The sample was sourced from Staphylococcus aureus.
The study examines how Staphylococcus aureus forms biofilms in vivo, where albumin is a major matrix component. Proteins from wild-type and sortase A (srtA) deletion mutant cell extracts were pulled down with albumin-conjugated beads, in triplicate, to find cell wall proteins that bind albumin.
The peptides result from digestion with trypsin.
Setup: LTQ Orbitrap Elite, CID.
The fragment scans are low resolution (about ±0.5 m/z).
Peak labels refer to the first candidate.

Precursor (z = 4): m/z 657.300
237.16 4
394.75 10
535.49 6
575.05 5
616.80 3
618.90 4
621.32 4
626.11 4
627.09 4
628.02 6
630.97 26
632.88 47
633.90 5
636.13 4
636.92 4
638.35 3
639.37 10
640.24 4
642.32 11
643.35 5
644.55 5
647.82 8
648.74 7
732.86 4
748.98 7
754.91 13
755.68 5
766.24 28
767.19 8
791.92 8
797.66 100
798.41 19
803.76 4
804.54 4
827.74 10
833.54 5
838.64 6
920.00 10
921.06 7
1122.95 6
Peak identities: {"237.16": "b2", "394.75": "y7^2", "618.90": "b10^2", "639.37": "y11^2", "754.91": "y19^3", "766.24": "b19^3", "797.66": "y20^3", "827.74": "b21^3", "838.64": "y15^2", "920.00": "b15^2"}
Shortlist:
1. VHKEC[Carbamidomethyl]C[Carbamidomethyl]HGDLLEC[Propionamide]ADDRADLAK (prob. 0.70)
2. something else (prob. 0.30)
Neutral mass: 2625.171 Da